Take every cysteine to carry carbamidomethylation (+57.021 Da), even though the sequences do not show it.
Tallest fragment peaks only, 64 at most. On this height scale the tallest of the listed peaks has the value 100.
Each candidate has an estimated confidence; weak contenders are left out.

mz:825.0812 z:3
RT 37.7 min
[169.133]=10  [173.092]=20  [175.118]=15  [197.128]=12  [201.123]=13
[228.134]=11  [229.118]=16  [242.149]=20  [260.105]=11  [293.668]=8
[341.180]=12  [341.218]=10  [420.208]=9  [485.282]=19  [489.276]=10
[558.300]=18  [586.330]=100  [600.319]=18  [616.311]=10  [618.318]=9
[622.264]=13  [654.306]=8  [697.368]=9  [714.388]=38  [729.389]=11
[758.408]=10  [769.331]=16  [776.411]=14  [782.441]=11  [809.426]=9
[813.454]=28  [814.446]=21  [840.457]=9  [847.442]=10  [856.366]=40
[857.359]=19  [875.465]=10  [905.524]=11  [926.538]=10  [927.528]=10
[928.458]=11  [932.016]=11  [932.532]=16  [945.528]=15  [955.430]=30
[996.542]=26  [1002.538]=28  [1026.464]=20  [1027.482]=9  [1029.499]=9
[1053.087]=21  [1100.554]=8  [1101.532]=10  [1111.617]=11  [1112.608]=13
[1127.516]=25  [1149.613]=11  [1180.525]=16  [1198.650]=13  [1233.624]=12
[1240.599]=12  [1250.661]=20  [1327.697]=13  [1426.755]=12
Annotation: y4 (420.208), y6 +SD (622.264), y7 +F (769.331), y8 +S (856.366), y9 +V (955.430), y10 +A (1026.464), y11 +T (1127.516), y12 +I (1240.599), y17 2+ (928.458), b3 +GAI (242.149), b6 +QTF (618.318), b11 (1233.624), b15 2+ (809.426), b6-H2O (600.319), b7-H2O (697.368), int. PDK (341.180), int. PDKFQI (729.389)
Sequences that fit:
1) GAIQTFPDKFQITAVSFSDASDK (confidence 0.90)
Calculated monoisotopic mass: 2472.2173 Da
Bonds covered: 10 of 22
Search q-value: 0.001
Order taken from the database: G1-I3, Q4-F6, P7-Q11, S18-D19, A20-K23

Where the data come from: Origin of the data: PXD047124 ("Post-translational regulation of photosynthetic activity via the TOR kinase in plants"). The specimen is from Nicotiana benthamiana. Proteolytic enzyme: trypsin. Recorded with HCD fragmentation (instrument: Q Exactive).